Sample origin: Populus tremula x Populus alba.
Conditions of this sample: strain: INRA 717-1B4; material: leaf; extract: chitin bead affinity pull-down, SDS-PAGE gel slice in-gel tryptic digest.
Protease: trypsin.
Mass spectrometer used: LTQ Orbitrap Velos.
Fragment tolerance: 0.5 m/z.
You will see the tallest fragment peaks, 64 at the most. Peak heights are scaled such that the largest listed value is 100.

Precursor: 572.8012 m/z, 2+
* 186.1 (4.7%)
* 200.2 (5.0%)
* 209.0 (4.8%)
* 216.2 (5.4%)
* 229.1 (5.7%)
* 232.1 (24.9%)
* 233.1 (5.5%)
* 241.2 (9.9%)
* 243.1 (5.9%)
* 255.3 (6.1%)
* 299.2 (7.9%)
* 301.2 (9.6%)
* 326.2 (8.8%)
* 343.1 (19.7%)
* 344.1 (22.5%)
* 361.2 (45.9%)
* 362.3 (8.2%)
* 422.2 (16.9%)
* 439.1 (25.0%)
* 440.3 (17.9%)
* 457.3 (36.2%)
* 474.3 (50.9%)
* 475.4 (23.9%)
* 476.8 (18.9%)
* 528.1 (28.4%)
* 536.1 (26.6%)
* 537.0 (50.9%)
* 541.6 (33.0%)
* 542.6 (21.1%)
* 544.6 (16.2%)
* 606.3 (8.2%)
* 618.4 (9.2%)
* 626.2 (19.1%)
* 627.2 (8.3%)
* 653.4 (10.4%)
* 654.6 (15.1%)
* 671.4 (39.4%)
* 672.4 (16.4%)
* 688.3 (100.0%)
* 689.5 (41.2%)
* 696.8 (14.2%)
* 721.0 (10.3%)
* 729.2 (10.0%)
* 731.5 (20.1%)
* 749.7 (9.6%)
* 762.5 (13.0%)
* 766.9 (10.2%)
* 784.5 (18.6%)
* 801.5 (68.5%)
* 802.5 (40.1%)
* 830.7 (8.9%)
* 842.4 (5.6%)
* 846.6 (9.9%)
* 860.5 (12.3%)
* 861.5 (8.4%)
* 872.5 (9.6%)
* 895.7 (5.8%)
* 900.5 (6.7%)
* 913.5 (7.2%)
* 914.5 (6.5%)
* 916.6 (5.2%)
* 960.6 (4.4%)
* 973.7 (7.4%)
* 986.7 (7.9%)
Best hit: GTNALDVIEGR [50%] / GTNALDVLEGR [50%]
The I/L forms fit the peaks equally well.
Neutral mass: 1143.588 Da
Peak identities for the leading candidate: 232.1 (y2), 361.2 (y3), 474.3 (y4), 688.3 (y6), 801.5 (y7), 872.5 (y8), 986.7 (y9), 544.6 (y10++), 344.1 (b4), 457.3 (b5), 671.4 (b7), 784.5 (b8), 913.5 (b9), 326.2 (b4-H2O), 653.4 (b7-H2O), 362.3 (y3 13C), 672.4 (b7 13C), 689.5 (y6 13C), 802.5 (y7 13C)